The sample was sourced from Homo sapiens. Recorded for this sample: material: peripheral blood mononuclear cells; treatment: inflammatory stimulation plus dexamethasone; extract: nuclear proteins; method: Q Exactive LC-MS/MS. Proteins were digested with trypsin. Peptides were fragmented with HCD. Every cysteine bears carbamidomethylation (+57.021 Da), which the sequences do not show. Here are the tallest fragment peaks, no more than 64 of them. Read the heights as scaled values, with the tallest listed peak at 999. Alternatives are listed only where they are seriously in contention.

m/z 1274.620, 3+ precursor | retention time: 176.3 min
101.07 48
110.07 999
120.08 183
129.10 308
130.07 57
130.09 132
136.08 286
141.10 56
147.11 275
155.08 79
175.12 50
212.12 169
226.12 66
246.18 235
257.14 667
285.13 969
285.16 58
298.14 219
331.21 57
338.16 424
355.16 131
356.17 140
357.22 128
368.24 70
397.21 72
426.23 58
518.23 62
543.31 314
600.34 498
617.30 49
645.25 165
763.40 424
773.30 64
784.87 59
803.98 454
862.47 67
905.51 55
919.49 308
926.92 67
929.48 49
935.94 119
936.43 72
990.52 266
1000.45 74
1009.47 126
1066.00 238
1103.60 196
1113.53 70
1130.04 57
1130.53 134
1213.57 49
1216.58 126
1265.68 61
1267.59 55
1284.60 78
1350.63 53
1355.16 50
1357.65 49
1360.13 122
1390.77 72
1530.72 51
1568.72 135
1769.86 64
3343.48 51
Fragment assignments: 110.07 is imm. H | 285.13 is b2 | 257.14 is a2 | 600.34 is y6 | 338.16 is b3-H2O | 763.40 is y7 | 543.31 is y5 | 129.10 is y1-H2O | 919.49 is y9 | 136.08 is imm. Y | 147.11 is y1 | 990.52 is y10 | 1066.00 is b19²⁺ | 246.18 is y2 | 298.14 is internal PAE | 1103.60 is y11 | 120.08 is imm. F | 645.25 is b5 | 356.17 is b3 | 1568.72 is b13 | 1130.53 is b20²⁺ | 130.09 is y1-NH3 | 355.16 is internal GPAE | 357.22 is y3-H2O | 1009.47 is b18²⁺ | 1360.13 is b25²⁺ | 935.94 is b17²⁺ | 155.08 is internal GP | 1000.45 is b18-H2O²⁺ | 1390.77 is y14 | 397.21 is internal PAEV | 1113.53 is b9 | 926.92 is b17-H2O²⁺ | 862.47 is y8 | 226.12 is internal GPA | 773.30 is b6 | 784.87 is b13²⁺ | 1355.16 is y27²⁺ | 101.07 is imm. Q
Candidates:
#1 HFACEQNLLSRPDGSASFLQ(deam)GDTSVLAGVYGPAEVK (prob. 95%)
Calculated mass: 3820.8367 Da
Cleavages seen: 20 of 35
Protein match: Exosome complex component RRP46 (EXOSC5, Q9NQT4)
Position in protein: 30-65
Organism: Homo sapiens